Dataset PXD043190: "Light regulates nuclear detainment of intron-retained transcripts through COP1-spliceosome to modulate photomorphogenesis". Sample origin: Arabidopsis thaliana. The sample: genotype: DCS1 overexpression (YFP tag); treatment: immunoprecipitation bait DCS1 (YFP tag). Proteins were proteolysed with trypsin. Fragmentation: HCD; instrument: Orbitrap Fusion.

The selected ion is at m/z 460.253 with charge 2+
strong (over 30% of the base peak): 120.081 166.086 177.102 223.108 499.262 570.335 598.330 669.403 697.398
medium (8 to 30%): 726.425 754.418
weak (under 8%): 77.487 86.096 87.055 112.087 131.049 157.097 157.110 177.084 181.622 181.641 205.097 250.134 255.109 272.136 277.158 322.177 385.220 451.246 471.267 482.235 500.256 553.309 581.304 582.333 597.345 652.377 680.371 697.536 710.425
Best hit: RDLNVVGF
Chance of being right: 0.99
Elemental formula: C41H66N12O12
Backbone bonds with an ion: 6 of 7
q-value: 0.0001
Neutral mass: 918.491 Da
Fragment annotation: 86.096 [imm. L/I] | 87.055 [imm. N] | 112.087 [imm. R-NH3] | 120.081 [imm. F] | 157.097 [int VG] | 166.086 [y1] | 205.097 [y2-H2O] | 223.108 [y2] | 250.134 [b4(2+)] | 255.109 [b2-NH3] | 272.136 [b2] | 322.177 [y3] | 385.220 [b3] | 451.246 [prec-H2O(2+)] | 471.267 [a4] | 482.235 [b4-NH3] | 499.262 [b4] | 570.335 [a5] | 581.304 [b5-NH3] | 598.330 [b5] | 669.403 [a6] | 680.371 [b6-NH3] | 697.398 [b6] | 726.425 [a7] | 754.418 [b7]